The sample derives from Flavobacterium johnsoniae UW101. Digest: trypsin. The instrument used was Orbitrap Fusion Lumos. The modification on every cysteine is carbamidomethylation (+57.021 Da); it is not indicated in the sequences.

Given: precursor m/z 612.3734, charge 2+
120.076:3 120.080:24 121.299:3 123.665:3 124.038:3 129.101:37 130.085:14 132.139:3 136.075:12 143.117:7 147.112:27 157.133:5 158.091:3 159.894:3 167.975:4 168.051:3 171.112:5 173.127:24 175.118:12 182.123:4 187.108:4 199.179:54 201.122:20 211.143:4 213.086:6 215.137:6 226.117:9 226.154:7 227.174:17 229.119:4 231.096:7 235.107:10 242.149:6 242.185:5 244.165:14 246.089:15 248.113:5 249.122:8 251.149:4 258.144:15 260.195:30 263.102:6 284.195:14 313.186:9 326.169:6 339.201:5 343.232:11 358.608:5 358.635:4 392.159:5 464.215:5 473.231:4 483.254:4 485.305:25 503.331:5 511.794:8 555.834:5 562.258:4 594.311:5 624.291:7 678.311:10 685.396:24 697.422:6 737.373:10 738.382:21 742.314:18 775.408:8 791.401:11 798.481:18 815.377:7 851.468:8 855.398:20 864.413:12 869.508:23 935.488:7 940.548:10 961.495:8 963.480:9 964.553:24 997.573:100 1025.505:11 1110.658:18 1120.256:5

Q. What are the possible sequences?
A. ILGAAIGRPDLK, probability 0.99

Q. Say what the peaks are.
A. 129.101 y1-H2O | 130.085 y1-NH3 | 147.112 y1 | 199.179 a2 | 227.174 b2 | 242.149 internal-LGA | 242.185 y2-H2O | 260.195 y2 | 284.195 b3 | 313.186 internal-LGAA | 326.169 internal-PDL | 555.834 y11++ | 685.396 y6 | 798.481 y7 | 869.508 y8 | 940.548 y9 | 964.553 b10 | 997.573 y10 | 1110.658 y11
Likely also present: TVGIIGYGNM[+15.9949]GK (2+), giving 201.122 b2 | 258.144 b3 | 742.314 y7 | 855.398 y8 | 1025.505 y10